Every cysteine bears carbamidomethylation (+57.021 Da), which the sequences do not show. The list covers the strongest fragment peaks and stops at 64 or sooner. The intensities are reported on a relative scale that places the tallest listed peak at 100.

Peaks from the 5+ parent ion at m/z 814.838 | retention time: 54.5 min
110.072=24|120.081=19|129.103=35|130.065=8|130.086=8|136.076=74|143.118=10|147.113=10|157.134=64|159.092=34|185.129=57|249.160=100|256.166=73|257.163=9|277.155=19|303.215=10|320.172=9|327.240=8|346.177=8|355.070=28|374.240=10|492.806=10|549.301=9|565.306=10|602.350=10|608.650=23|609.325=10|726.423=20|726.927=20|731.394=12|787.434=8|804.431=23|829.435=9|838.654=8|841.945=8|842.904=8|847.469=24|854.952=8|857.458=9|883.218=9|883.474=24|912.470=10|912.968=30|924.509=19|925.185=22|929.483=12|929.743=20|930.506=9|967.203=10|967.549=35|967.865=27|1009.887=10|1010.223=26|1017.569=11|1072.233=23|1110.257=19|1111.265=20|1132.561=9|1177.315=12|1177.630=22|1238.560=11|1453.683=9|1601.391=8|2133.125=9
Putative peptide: ALAVWSLDWQQALQVRGTHELTN(+0.98)PGIAEVTIRPDRK
Probability: 15%
Other candidates: ALAVWSLDWQ(+0.98)QALQVRGTHELTNPGIAEVTIRPDRK, 15%; ALAVWSLDWQQ(+0.98)ALQVRGTHELTNPGIAEVTIRPDRK, 15%; ALAVWSLDWQQALQ(+0.98)VRGTHELTNPGIAEVTIRPDRK, 15%
Measured neutral mass: 4069.154 Da
Marked peaks, assuming the first: b3 = 256.17, a2 = 157.13, b2 = 185.13, y1-H2O = 129.10, imm(W) = 159.09, y27+++ = 1010.22, imm(H) = 110.07, y28+++ = 1072.23, y13++ isotope = 726.93, y13++ = 726.42, b16-H2O++ = 924.51, y1 = 147.11, y2 = 303.22, y8++ = 492.81, y1-NH3 = 130.09

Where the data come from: This one is from Homo sapiens. Proteolysis: trypsin. Fragmentation = HCD.